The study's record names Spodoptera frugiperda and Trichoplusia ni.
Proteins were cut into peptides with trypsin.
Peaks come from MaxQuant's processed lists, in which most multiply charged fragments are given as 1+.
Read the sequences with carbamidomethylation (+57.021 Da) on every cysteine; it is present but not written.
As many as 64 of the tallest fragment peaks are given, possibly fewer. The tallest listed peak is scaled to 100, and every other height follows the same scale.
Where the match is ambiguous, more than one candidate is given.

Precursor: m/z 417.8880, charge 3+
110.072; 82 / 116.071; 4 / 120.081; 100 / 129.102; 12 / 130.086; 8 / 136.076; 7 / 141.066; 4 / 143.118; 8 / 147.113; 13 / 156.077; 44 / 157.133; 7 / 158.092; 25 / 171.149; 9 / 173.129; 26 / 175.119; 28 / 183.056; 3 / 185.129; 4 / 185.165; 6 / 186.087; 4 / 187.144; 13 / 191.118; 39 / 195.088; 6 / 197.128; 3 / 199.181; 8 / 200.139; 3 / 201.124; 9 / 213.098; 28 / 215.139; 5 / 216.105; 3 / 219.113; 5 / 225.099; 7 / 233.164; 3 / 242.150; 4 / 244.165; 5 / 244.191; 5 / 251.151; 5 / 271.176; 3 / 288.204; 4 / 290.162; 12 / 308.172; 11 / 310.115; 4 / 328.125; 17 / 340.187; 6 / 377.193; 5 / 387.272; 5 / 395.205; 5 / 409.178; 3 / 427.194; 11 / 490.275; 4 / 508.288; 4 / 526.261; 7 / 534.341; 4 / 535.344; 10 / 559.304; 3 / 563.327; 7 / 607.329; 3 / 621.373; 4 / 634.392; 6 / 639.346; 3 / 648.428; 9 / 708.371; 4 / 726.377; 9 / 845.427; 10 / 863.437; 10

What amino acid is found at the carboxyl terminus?
H (histidine).

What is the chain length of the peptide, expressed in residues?
Number of residues: 12.

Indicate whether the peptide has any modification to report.
No, none.

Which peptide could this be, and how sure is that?
AFGLHSLVVDGH, probability 0.99

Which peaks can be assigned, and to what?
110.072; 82 Imm-H / 116.071; 4 n/a / 120.081; 100 Imm-F / 129.102; 12 n/a / 130.086; 8 n/a / 136.076; 7 n/a / 141.066; 4 n/a / 143.118; 8 n/a / 147.113; 13 n/a / 156.077; 44 y1 / 157.133; 7 n/a / 158.092; 25 n/a / 171.149; 9 n/a / 173.129; 26 SL-CO internal / 175.119; 28 n/a / 183.056; 3 n/a / 185.129; 4 n/a / 185.165; 6 n/a / 186.087; 4 n/a / 187.144; 13 n/a / 191.118; 39 a2 / 195.088; 6 y2-H2O / 197.128; 3 n/a / 199.181; 8 n/a / 200.139; 3 n/a / 201.124; 9 SL internal / 213.098; 28 y2 / 215.139; 5 n/a / 216.105; 3 n/a / 219.113; 5 b2 / 225.099; 7 HS internal / 233.164; 3 n/a / 242.150; 4 n/a / 244.165; 5 n/a / 244.191; 5 n/a / 251.151; 5 LH internal / 271.176; 3 n/a / 288.204; 4 n/a / 290.162; 12 n/a / 308.172; 11 GLH internal / 310.115; 4 y3-H2O / 328.125; 17 y3 / 340.187; 6 n/a / 377.193; 5 n/a / 387.272; 5 n/a / 395.205; 5 GLHS internal / 409.178; 3 y4-H2O / 427.194; 11 y4 / 490.275; 4 n/a / 508.288; 4 n/a / 526.261; 7 y5 / 534.341; 4 n/a / 535.344; 10 n/a / 559.304; 3 n/a / 563.327; 7 n/a / 607.329; 3 n/a / 621.373; 4 n/a / 634.392; 6 n/a / 639.346; 3 y6 / 648.428; 9 n/a / 708.371; 4 n/a / 726.377; 9 y7 / 845.427; 10 y8-H2O / 863.437; 10 y8

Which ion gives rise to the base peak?
Assignment for m/z 120.081: Imm-F, i.e. the immonium ion of phenylalanine.

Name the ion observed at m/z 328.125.
The peak at m/z 328.125 is assigned to y3, which represents the last 3 residues (DGH), charge 1+.